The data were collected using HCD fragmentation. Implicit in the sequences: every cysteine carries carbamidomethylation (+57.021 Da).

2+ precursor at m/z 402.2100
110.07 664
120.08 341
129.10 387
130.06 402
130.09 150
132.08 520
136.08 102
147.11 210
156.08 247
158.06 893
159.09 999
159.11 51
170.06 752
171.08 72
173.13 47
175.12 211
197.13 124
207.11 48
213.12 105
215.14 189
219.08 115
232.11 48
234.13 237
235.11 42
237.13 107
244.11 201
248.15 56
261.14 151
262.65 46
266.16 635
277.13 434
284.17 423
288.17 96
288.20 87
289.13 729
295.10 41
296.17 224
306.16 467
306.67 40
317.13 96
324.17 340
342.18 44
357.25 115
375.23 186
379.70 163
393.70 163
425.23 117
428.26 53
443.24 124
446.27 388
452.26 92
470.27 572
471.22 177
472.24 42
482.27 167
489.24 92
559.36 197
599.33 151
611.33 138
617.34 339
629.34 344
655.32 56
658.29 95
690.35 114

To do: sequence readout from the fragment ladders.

Neutral precursor mass: 802.405 Da, from m/z 402.2100 at charge 2+.

Start at 19.018 (water plus a proton) and follow the y series from the C-terminus:
y1 147.11: +128.09 = K
y2 284.17: +137.06 = H
y4 470.27: +186.10 = possibly S + V (order not shown)
y5 617.34: +147.07 = F
MH+ minus the last y ion: 186.07 = W

These steps get as far as WF[186.10]HK, leaving the gaps open.

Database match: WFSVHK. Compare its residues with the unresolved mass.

186.10 = SV (calculated 186.100)
The whole peptide comes to 802.413 Da, against 802.405 measured.

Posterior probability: 0.90
Ions assigned: W immonium (159.09), H immonium (110.07), y2-18 (266.16), y4 (470.27), a2 (306.16), y2 (284.17), y1-18 (129.10), F immonium (120.08), internal-SVH (324.17), y5 (617.34), y1 (147.11), precursor-17^2 (393.70), y5-18 (599.33), y1-17 (130.09), y4-18 (452.26)